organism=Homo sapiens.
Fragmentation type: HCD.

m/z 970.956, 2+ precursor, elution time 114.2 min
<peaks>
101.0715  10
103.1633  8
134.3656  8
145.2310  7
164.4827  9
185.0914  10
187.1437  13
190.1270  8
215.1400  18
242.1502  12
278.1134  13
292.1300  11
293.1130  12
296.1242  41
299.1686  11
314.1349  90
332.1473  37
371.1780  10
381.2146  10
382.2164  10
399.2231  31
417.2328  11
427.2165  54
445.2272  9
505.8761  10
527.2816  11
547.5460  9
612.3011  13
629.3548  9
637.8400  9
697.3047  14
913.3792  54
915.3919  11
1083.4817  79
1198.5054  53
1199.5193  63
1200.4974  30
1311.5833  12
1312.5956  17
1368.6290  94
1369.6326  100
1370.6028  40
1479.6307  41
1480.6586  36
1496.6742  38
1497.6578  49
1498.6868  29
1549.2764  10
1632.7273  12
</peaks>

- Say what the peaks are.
  697.3047	y5
913.3792	y7 +SE
1083.4817	y9 +GL
1198.5054	y10 +D
1311.5833	y11 +L
1368.6290	y12 +G
1496.6742	y13 +Q
332.1473	b3 +ETT
445.2272	b4 +I
292.1300	y2-H2O
293.1130	y2-NH3
1479.6307	y13-NH3
314.1349	b3-H2O
427.2165	b4-H2O
612.3011	b6-H2O
417.2328	a4
187.1437	internal-TI-CO
215.1400	internal-TI
242.1502	internal-IQ
299.1686	internal-IQG
399.2231	internal-LDGL
101.0715	imm. Q
1199.5193	y10 M+1
1312.5956	y11 M+1
1369.6326	y12 M+1

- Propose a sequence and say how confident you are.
  1. ETTIQGLDGLSERC[Carbamidomethyl]AQY 99%

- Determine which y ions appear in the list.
  y5, y7, y9, y10, y11, y12 and y13.

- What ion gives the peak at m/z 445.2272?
  That peak, m/z 445.2272, is b4: the first 4 residues (ETTI), charge 1+.